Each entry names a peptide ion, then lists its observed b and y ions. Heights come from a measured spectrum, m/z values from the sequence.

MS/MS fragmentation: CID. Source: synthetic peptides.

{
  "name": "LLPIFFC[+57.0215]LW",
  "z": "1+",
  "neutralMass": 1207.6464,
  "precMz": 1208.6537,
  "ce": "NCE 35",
  "MZ": [437.312, 478.212, 584.381, 625.280, 731.449, 772.349, 885.433, 891.480, 982.486, 1004.564, 1095.570],
  "i": [1, 2, 4, 4, 16, 9, 1, 63, 100, 76, 1],
  "ion": ["b4", "y3", "b5", "y4", "b6", "y5", "y6", "b7", "y7", "b8", "y8"]
}

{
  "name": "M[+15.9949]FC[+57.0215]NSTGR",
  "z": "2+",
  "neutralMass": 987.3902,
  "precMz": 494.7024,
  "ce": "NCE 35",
  "MZ": [175.119, 232.140, 295.111, 333.188, 347.650, 420.220, 421.185, 455.142, 534.263, 569.185, 656.217, 694.294, 757.264, 814.286, 841.362],
  "i": [8, 19, 30, 26, 10, 41, 11, 44, 57, 20, 9, 100, 4, 2, 12],
  "ion": ["y1", "y2", "b2", "y3", "y6++", "y4", "y7++", "b3", "y5", "b4", "b5", "y6", "b6", "b7", "y7"]
}

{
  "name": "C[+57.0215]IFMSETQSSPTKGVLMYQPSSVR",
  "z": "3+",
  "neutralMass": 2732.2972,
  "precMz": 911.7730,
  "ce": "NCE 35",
  "MZ": [273.156, 274.122, 274.187, 361.219, 421.190, 448.251, 484.237, 540.779, 545.304, 552.231, 590.313, 639.263, 673.363, 733.395, 749.339, 768.305, 777.850, 781.922, 825.438, 827.384, 836.426, 869.353, 883.926, 932.983, 949.446, 967.467, 983.507, 997.412, 1030.978, 1048.028, 1080.551, 1084.444, 1091.544, 1095.007, 1157.064, 1171.476, 1179.619, 1230.566, 1230.599, 1236.641, 1280.100, 1287.141, 1364.735, 1369.576, 1465.783, 1497.671, 1554.693, 1562.836, 1649.868, 1653.761, 1766.845],
  "i": [1, 4, 4, 3, 6, 3, 2, 7, 47, 12, 6, 6, 30, 10, 7, 15, 15, 29, 27, 45, 55, 26, 35, 11, 34, 29, 16, 15, 34, 24, 46, 6, 42, 72, 24, 8, 10, 100, 100, 17, 10, 5, 4, 1, 1, 3, 1, 3, 2, 2, 4],
  "ion": ["y5++", "b2", "y2", "y3", "b3", "y4", "y8++", "y9++", "y5", "b4", "y10++", "b5", "y6", "y13++", "b13++", "b6", "b14++", "y14++", "y15++", "b15++", "y7", "b7", "b16++", "y17++", "b17++", "y8", "y18++", "b8", "b18++", "y19++", "y9", "b9", "y20++", "b19++", "y21++", "b10", "y10", "b22++", "y22++", "y11", "b23++", "y23++", "y12", "b12", "y13", "b13", "b14", "y14", "y15", "b15", "b16"]
}

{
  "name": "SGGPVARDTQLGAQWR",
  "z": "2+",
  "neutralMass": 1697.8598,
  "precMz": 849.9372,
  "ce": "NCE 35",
  "MZ": [299.135, 361.198, 398.203, 421.212, 469.241, 480.257, 485.241, 489.257, 537.770, 560.294, 570.294, 605.812, 617.315, 625.342, 651.339, 700.873, 730.399, 740.369, 749.400, 777.910, 806.421, 841.416, 858.458, 959.506, 969.475, 1074.533, 1082.559, 1139.580, 1210.617, 1230.634, 1301.671, 1338.676, 1400.739, 1497.792, 1524.755, 1554.814],
  "i": [2, 4, 3, 1, 3, 1, 1, 5, 1, 6, 2, 2, 21, 11, 6, 1, 14, 71, 5, 18, 11, 100, 7, 77, 13, 26, 14, 17, 14, 1, 1, 16, 1, 5, 14, 1],
  "ion": ["b4", "y2", "b5", "b9++", "b6", "y8++", "b10++", "y3", "y9++", "y4", "b12++", "b13++", "y5", "b7", "y11++", "y12++", "y6", "b8", "y13++", "y14++", "y15++", "b9", "y7", "y8", "b10", "y9", "b11", "b12", "b13", "y10", "y11", "b14", "y12", "y13", "b15", "y14"]
}